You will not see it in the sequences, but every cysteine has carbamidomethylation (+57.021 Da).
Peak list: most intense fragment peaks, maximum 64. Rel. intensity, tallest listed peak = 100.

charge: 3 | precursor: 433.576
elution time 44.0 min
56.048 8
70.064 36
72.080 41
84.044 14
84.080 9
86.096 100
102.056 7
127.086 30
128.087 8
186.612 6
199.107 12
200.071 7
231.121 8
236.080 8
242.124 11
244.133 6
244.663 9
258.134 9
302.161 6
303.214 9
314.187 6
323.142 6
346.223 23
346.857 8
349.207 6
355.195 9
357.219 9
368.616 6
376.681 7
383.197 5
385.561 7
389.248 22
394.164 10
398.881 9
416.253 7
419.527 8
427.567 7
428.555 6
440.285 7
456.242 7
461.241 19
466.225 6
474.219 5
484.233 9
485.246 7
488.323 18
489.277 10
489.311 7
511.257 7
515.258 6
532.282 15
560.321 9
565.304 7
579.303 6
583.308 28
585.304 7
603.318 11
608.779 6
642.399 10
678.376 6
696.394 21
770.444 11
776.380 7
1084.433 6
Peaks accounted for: y2 346.223; y3 461.241; y4 532.282; y5 603.318; y5^2 302.161; b2 199.107; b5 484.233; b6 583.308; b7 696.394; y4-NH3 515.258; y4-NH3^2 258.134; y5-H2O 585.304; b5-H2O 466.225; b6-H2O 565.304; b7-H2O 678.376; a5 456.242; parent-H2O^3 427.567; imm. P 70.064; imm. V 72.080; imm. E-H2O 84.044; imm. L/I 86.096; imm. E 102.056
Putative peptide: TPEGVVLAADK(+43.01)R, probable, 90%
Modified residues: carbamylation on K11
Chemical formula: C55H95N17O19
Matched intensity: 52%
Bond coverage: 7 of 11
Precursor neutral mass: 1297.706 Da

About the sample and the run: Source species: Haloferax mediterranei ATCC 33500. Protein cleavage by trypsin. MS/MS fragmentation: CID.